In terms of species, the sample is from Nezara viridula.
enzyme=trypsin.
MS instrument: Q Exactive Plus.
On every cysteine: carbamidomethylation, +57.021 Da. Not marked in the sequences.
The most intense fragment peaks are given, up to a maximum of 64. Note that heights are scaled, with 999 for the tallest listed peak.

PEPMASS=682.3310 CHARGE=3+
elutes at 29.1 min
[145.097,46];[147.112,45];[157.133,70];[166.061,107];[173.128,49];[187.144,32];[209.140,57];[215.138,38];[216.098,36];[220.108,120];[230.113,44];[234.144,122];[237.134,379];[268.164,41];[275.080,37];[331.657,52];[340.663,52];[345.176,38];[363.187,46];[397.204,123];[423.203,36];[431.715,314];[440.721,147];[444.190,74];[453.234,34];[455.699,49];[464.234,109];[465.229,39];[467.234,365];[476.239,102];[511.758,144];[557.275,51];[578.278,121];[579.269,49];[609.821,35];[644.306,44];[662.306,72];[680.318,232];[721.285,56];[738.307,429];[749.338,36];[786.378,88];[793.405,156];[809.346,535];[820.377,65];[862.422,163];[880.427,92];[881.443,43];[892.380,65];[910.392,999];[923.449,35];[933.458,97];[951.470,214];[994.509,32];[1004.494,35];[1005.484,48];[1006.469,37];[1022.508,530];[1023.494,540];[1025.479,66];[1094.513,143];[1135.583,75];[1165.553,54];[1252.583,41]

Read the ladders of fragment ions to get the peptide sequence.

The neutral mass calculated from the precursor m/z 682.3310 and charge 3+ is 2043.971 Da.

Reading from the C-terminal end, the y series starts at water plus a proton (19.018):
y1 147.112: +128.094 = K
y2 234.144: +87.032 = S
y3 363.187: +129.043 = E
y4 464.234: +101.047 = T
y5 578.278: +114.044 = N
y6 738.307: +160.029 = C(+57.02)
y7 809.346: +71.039 = A
y8 910.392: +101.046 = T
y10 1094.513: +184.121 = perhaps A + L/I (order unknown)
y11 1165.553: +71.040 = A
y12 1252.583: +87.030 = S
Interval from the last y ion to the full peptide (MH+): 792.40 = an open gap

b ladder as read from the N-terminus, with a proton (1.007) as the base:
b2 237.134: +236.127 = perhaps H + V (order unknown)
b4 465.229: +228.095 = perhaps D + L/I, or E + V, or M + P, or N + N (order unknown)
b6 680.318: +215.089 = perhaps N + T, or Q + S (order unknown)
b7 793.405: +113.087 = L/I
b8 880.427: +87.022 = S
b9 951.470: +71.043 = A
b10 1022.508: +71.038 = A
b11 1135.583: +113.075 = L/I

Putting the steps together: <236.127><228.095><215.089>LSAALTACNTESK. This is not a full sequence. Read L as L or I.

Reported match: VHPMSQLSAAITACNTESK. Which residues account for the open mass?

- VH: calculated 236.127, observed 236.127
- PM: calculated 228.093, observed 228.095
- SQ: calculated 215.091, observed 215.089
The peptide's calculated mass is 2043.972 Da.

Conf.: 99%
Annotated peaks:
y1 147.112
y2 234.144
y3 363.187
y4 464.234
y5 578.278
y6 738.307
y7 809.346
y8 910.392
y8++ 455.699
y10 1094.513
y11 1165.553
y12 1252.583
b2 237.134
b4 465.229
b6 680.318
b6++ 340.663
b7 793.405
b7++ 397.204
b8 880.427
b8++ 440.721
b9 951.470
b9++ 476.239
b10 1022.508
b10++ 511.758
b11 1135.583
y3-H2O 345.176
y6-NH3 721.285
y8-H2O 892.380
b6-H2O 662.306
b6-H2O++ 331.657
b8-H2O 862.422
b8-H2O++ 431.715
b9-H2O 933.458
b9-H2O++ 467.234
b10-H2O 1004.494
b10-NH3 1005.484
b12-H2O++ 609.821
a2 209.140
a10 994.509
internal-IT-CO 187.144
internal-IT 215.138
internal-SQ 216.098
internal-SAA 230.113
internal-CN 275.080
internal-PMSQ 444.190
internal-PMSQL 557.275
internal-PMSQLS 644.306